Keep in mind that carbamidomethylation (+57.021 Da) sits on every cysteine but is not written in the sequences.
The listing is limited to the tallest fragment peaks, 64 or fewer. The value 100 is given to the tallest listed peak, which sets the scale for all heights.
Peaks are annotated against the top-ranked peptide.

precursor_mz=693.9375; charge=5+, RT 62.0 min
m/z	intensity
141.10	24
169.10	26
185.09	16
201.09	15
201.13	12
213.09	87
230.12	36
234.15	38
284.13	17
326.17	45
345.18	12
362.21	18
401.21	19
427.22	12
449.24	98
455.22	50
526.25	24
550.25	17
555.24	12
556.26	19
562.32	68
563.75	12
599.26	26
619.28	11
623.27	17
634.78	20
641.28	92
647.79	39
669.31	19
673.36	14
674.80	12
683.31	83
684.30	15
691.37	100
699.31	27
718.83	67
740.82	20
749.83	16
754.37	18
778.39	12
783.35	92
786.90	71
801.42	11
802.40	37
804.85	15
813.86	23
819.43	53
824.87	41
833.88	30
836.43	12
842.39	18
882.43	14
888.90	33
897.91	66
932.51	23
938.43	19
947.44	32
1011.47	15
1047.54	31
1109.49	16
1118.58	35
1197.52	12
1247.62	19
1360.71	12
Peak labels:
234.15	y2 +SK
362.21	y3 +Q
449.24	y4 +S
562.32	y5 +L
691.37	y6 +E
819.43	y7 +Q
932.51	y8 +L
1047.54	y9 +D
1118.58	y10 +A
1247.62	y11 +E
1360.71	y12 +L
786.90	y14 2+ +PD
836.43	y15 2+ +V
169.10	b2 +PA
1109.49	b10
619.28	b11 2+ +Q
647.79	b12 2+ +G
683.31	b13 2+ +A
718.83	b14 2+ +A
783.35	b15 2+ +E
833.88	b16 2+ +T
897.91	b17 2+ +Q
947.44	b18 2+ +V
345.18	y3-NH3
673.36	y6-H2O
801.42	y7-H2O
802.40	y7-NH3
401.21	y7-H2O 2+
778.39	y14-NH3 2+
674.80	b13-NH3 2+
824.87	b16-H2O 2+
888.90	b17-H2O 2+
938.43	b18-H2O 2+
141.10	a2
185.09	int. PD-CO
201.09	int. AE
201.13	int. LS
213.09	int. PD
230.12	int. TQ
326.17	int. PDL
455.22	int. PDLE
526.25	int. PDLEA
641.28	int. PDLEAD
Potential peptides:
* PAPGQEREEDQGAAETQVPDLEADLQELSQSK, probability 99%
PTMs: none; Elemental formula: C143H229N41O59; Bond coverage: 21 of 31; Species: Homo sapiens; Neutral mass: 3464.651 Da

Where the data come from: Sample species: Homo sapiens. Spectra were acquired by HCD fragmentation.